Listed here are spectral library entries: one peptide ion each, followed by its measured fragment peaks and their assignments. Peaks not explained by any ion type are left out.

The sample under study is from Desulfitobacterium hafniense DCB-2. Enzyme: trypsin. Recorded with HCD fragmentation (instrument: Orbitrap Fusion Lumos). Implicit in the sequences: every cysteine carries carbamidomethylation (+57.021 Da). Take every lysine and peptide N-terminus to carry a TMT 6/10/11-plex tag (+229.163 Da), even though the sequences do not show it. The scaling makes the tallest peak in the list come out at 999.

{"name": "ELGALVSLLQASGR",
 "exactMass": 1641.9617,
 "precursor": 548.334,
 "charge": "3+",
 "mz_array": [158.094, 169.099, 172.110, 173.130, 175.120, 187.109, 199.182, 200.104, 201.125, 215.116, 227.177, 230.172, 232.142, 242.152, 250.635, 302.149, 313.189, 314.210, 319.175, 331.221, 359.216, 373.186, 390.213, 444.306, 472.301, 500.262, 501.246, 518.273, 529.323, 572.366, 600.361, 631.358, 685.451, 713.446, 744.443, 784.518, 812.515, 813.464, 814.453, 831.475, 881.537, 899.548, 930.544, 994.621, 995.624, 1012.636],
 "intensity_array": [76, 50, 32, 97, 75, 29, 27, 23, 55, 37, 19, 75, 60, 67, 29, 49, 25, 18, 126, 23, 93, 29, 287, 24, 69, 75, 126, 380, 274, 162, 999, 424, 91, 802, 128, 16, 159, 32, 17, 372, 277, 151, 57, 31, 36, 15],
 "ion": ["y1-NH3", "int. VS-H2O", "int. QA-CO", "int. SL-CO", "y1", "int. VS", "int. LL-CO", "int. QA", "int. SL", "y2-NH3", "int. LL", "intact tag", "y2", "int. LQ", "y5-H2O^2", "y3-NH3", "int. LQA", "int. SLL", "y3", "a1", "b1", "y4-NH3", "y4", "a2", "b2", "y5-H2O", "y5-NH3", "y5", "b3", "a4", "b4", "y6", "a5", "b5", "y7", "a6", "b6", "y8-H2O", "y8-NH3", "y8", "b7-H2O", "b7", "y9", "b8-H2O", "b8-H2O+i", "b8"]}
P(correct): 99%

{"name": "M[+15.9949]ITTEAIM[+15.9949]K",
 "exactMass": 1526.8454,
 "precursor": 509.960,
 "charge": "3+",
 "mz_array": [102.056, 230.163, 230.173, 262.162, 286.705, 318.705, 376.280, 377.210, 426.296, 459.318, 462.300, 490.295, 523.317, 527.345, 572.403, 573.333, 591.344, 628.393, 636.402, 643.441, 674.381, 692.392, 707.439, 757.437, 793.441, 803.426, 821.436, 828.475, 864.479, 892.473],
 "intensity_array": [104, 176, 294, 43, 54, 47, 554, 222, 83, 999, 50, 192, 655, 115, 232, 43, 200, 113, 120, 124, 204, 183, 45, 412, 68, 51, 478, 270, 49, 271],
 "ion": ["immonium E", "y2-CH4SO^2", "intact tag", "y2^2", "y3-CH4SO^2", "y3^2", "y1", "b1", "b2-CH4SO", "y2-CH4SO", "a2", "b2", "y2", "b3-CH4SO", "y3-CH4SO", "b3-H2O", "b3", "b4-CH4SO", "y3", "y4-CH4SO", "b4-H2O", "b4", "y4", "b5-CH4SO", "a5", "b5-H2O", "b5", "b6-CH4SO", "a6", "b6"]}
P(correct): 99%

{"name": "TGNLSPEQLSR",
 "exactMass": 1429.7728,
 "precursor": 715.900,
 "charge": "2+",
 "mz_array": [101.072, 158.094, 175.121, 185.094, 199.110, 214.157, 227.105, 230.173, 242.152, 245.127, 258.111, 262.154, 303.226, 314.138, 331.222, 337.154, 355.165, 358.212, 375.239, 388.244, 442.198, 468.251, 474.293, 485.288, 486.272, 502.288, 503.299, 555.283, 587.378, 615.373, 674.411, 684.395, 702.406, 706.896, 712.370, 729.396, 816.429, 900.508, 928.503, 1026.532, 1028.568, 1043.558, 1056.563, 1100.580],
 "intensity_array": [84, 222, 565, 74, 196, 102, 440, 886, 65, 235, 66, 133, 200, 88, 221, 74, 748, 89, 115, 182, 123, 132, 239, 79, 104, 921, 435, 118, 476, 620, 267, 286, 999, 93, 206, 396, 278, 217, 400, 93, 98, 91, 223, 359],
 "ion": ["immonium Q", "y1-NH3", "y1", "int. SP", "int. PE-CO", "int. QL-CO", "int. PE", "intact tag", "int. QL", "y2-NH3", "int. EQ", "y2", "a1", "int. SPE", "b1", "int. PEQ-H2O", "int. PEQ", "y3-NH3", "y3", "b2", "int. SPEQ", "int. PEQL", "a3", "y4-H2O", "y4-NH3", "b3", "y4", "int. PEQLS", "a4", "b4", "a5", "b5-H2O", "b5", "precursor-H2O^2", "y6-NH3", "y6", "y7", "a7", "b7", "y9-NH3", "a8", "y9", "b8", "y10"]}
P(correct): 99%

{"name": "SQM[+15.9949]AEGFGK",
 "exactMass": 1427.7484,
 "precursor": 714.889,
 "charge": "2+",
 "mz_array": [230.172, 289.210, 317.205, 376.279, 417.270, 427.255, 433.301, 445.265, 528.303, 580.371, 592.302, 599.341, 637.393, 682.889, 728.384, 748.425, 766.437, 785.406, 837.474, 920.512, 932.475, 989.496, 1048.572],
 "intensity_array": [513, 102, 153, 93, 161, 26, 162, 169, 106, 71, 19, 84, 225, 999, 142, 21, 109, 93, 152, 120, 78, 48, 50],
 "ion": ["intact tag", "a1", "b1", "y1", "a2", "b2-H2O", "y2", "b2", "b3-CH4SO", "y3", "b3", "b4-CH4SO", "y4", "precursor-CH4SO^2", "b5-CH4SO", "y5-H2O", "y5", "b6-CH4SO", "y6", "y7-CH4SO", "b7-CH4SO", "b8-CH4SO", "y8-CH4SO"]}
P(correct): 99%

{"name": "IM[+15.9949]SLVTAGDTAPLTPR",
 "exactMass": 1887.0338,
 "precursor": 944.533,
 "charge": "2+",
 "mz_array": [158.094, 175.121, 230.172, 255.148, 272.174, 312.195, 315.263, 343.258, 345.144, 356.197, 373.223, 383.232, 426.296, 490.295, 513.329, 566.334, 577.328, 583.360, 626.414, 654.400, 662.415, 690.410, 725.483, 737.436, 755.448, 789.481, 826.532, 897.574, 927.497, 998.535, 1069.619, 1099.585, 1198.654, 1199.657, 1311.746, 1398.769],
 "intensity_array": [62, 99, 999, 237, 194, 125, 757, 402, 43, 94, 54, 43, 100, 59, 239, 112, 65, 122, 170, 97, 54, 85, 169, 46, 494, 83, 53, 47, 69, 172, 115, 145, 74, 103, 82, 54],
 "ion": ["y1-NH3", "y1", "intact tag", "y2-NH3", "y2", "int. PLT", "a1", "b1", "int. TAGD", "y3-NH3", "y3", "int. TAPL", "b2-CH4SO", "b2", "b3-CH4SO", "y5-NH3", "b3", "y5", "b4-CH4SO", "y6", "a4", "b4", "b5-CH4SO", "y7-H2O", "y7", "b5", "b6-CH4SO", "b7-CH4SO", "y9", "y10", "b9-CH4SO", "y11", "y12", "y12+i", "y13", "y14"]}
P(correct): 99%

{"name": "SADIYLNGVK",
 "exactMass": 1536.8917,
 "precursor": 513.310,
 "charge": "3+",
 "mz_array": [136.077, 230.172, 376.279, 475.348, 503.271, 532.371, 588.361, 616.356, 629.388, 646.415, 751.426, 779.421],
 "intensity_array": [679, 805, 775, 111, 999, 369, 66, 735, 131, 291, 103, 487],
 "ion": ["immonium Y", "intact tag", "y1", "y2", "b3", "y3", "a4", "b4", "y4-NH3", "y4", "a5", "b5"]}
P(correct): 99%